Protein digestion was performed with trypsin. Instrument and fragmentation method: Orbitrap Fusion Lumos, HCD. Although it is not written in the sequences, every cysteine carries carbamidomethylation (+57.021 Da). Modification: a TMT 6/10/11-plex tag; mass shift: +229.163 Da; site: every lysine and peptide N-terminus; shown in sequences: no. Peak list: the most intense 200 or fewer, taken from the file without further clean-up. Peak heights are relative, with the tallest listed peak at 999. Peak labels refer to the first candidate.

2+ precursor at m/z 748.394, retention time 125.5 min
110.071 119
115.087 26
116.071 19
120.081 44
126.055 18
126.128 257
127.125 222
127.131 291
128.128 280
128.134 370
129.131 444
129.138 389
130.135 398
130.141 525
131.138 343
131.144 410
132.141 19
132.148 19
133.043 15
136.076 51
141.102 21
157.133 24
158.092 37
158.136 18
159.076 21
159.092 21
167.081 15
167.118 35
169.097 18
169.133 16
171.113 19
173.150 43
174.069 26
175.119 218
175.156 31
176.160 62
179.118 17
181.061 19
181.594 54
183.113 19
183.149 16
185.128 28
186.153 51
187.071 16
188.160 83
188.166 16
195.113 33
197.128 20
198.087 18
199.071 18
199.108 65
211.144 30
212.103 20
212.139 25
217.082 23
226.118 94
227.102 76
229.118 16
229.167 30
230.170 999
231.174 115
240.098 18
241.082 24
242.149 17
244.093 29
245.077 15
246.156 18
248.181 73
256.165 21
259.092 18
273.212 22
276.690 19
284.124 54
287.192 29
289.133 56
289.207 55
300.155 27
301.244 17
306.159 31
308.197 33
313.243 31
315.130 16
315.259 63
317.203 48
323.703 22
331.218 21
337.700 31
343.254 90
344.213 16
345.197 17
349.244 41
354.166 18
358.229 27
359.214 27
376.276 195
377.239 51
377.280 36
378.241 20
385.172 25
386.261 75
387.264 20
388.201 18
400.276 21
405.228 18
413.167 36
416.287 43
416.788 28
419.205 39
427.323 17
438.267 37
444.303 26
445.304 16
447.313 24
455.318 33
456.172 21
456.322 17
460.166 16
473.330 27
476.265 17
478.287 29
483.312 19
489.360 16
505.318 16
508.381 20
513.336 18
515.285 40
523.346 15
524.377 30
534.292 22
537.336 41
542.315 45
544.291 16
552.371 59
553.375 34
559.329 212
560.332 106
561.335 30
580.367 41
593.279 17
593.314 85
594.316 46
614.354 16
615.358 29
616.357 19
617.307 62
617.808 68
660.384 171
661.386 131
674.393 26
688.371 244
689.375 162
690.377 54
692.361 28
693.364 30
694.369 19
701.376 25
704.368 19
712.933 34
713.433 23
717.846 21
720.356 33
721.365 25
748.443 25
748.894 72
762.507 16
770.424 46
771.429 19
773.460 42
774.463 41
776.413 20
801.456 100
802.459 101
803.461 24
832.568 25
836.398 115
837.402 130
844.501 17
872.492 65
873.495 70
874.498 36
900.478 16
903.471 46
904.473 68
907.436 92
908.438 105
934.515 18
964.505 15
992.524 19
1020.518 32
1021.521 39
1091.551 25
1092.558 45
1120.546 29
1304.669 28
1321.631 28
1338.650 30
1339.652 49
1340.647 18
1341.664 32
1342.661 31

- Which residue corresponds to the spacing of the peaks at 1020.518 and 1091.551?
  Gap of 71.033 observed, consistent with residue mass 71.037 for alanine (A).

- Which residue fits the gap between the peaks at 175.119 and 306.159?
  Gap: 131.040 | Match: methionine (M) | Residue mass: 131.040

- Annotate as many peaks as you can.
    120.081 imm(F)
  126.128 reporter
  127.125 reporter
  127.131 reporter
  128.128 reporter
  128.134 reporter
  129.131 reporter
  129.138 reporter
  130.135 reporter
  130.141 reporter
  131.138 reporter
  131.144 reporter
  132.141 reporter M+1
  132.148 reporter M+1
  158.092 y_1-NH3
  175.119 y_1
  230.170 tag ion
  231.174 tag ion M+1
  289.133 y_2-NH3
  306.159 y_2
  349.244 a_1
  377.239 b_1
  378.241 b_1 M+1
  388.201 y_3-NH3
  405.228 y_3
  476.265 y_4
  478.287 b_2
  593.314 b_3
  594.316 b_3 M+1
  660.384 y_6
  661.386 y_6 M+1
  836.398 b_5
  903.471 y_8
  907.436 b_6
  908.438 b_6 M+1
  992.524 a_7
  1020.518 b_7
  1021.521 b_7 M+1
  1091.551 b_8

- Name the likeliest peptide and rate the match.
  FTDQDALAVMR
Confidence: 0.99
Runners-up: -
Probably mixed in: GPMVSAQESQAQAILQQAR [z=3] - y_2 246.156, b_3 515.285, b_4 614.354, y_5 615.358, b_7 900.478